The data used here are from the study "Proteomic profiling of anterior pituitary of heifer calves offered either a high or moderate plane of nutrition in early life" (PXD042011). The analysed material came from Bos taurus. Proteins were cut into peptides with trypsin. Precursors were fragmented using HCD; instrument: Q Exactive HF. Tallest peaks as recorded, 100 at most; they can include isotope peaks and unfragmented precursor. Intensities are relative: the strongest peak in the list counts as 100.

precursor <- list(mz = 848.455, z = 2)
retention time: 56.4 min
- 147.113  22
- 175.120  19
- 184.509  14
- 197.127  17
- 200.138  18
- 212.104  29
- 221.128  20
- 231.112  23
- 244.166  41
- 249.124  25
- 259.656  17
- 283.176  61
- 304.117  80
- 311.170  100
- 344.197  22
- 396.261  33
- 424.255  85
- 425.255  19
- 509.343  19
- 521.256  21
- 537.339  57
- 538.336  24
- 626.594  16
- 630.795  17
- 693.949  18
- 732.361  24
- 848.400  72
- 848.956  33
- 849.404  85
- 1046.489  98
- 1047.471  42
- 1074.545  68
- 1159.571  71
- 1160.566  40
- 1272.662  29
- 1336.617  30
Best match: PGGVLILGQEQDTVGGR (confidence 90%)
Modified residues: none | Molecular formula: C72H122N22O25 | Theoretical neutral mass: 1694.8951 Da | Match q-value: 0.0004 | Neutral mass: 1694.895 Da
Interpreted peaks: 175.120 -> y1, 212.104 -> b3, 283.176 -> a4, 311.170 -> b4, 396.261 -> a5, 424.255 -> b5, 425.255 -> b5 isotope, 509.343 -> a6, 537.339 -> b6, 732.361 -> y7, 1046.489 -> y10, 1159.571 -> y11, 1160.566 -> y11 isotope, 1272.662 -> y12